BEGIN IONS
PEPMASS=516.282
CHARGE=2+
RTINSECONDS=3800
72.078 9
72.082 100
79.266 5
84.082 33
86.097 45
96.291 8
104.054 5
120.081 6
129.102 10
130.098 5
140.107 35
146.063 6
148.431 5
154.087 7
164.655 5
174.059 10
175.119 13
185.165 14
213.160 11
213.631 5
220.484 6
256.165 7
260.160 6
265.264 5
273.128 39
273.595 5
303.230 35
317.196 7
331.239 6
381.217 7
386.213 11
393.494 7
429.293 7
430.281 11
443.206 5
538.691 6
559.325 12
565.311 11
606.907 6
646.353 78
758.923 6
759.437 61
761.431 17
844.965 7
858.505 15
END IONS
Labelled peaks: 175.119 y(1) | 317.196 y(3) | 430.281 y(4) | 559.325 y(5) | 646.353 y(6) | 759.437 y(7) | 858.505 y(8) | 174.059 b(1) | 273.128 b(2) | 386.213 b(3) | 146.063 a(1) | 185.165 internal VL-CO | 213.160 internal VL | 256.165 internal LAA | 72.082 imm. V | 86.097 imm. L/I | 104.054 imm. M
Candidate peptides:
- [+42.0106]-MVLSELAAR	99%
Formula: C44H78N12O14S
Intensity explained: 62%
Bond coverage: 7 of 8
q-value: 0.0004
From protein: Uncharacterized protein CXorf38 (CXorf38, Q8TB03)
Protein's organism: Homo sapiens
Measured neutral mass: 1030.549 Da

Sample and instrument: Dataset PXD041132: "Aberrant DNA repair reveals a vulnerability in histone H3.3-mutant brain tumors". The origin of the sample is Homo sapiens. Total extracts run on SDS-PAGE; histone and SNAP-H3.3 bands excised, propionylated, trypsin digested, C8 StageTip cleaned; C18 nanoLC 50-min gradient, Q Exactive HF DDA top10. Experimental condition: strain: U2OS; material: cells (histone gel bands from total extract). The digesting enzyme was trypsin. MS/MS on Q Exactive HF, fragmentation by HCD.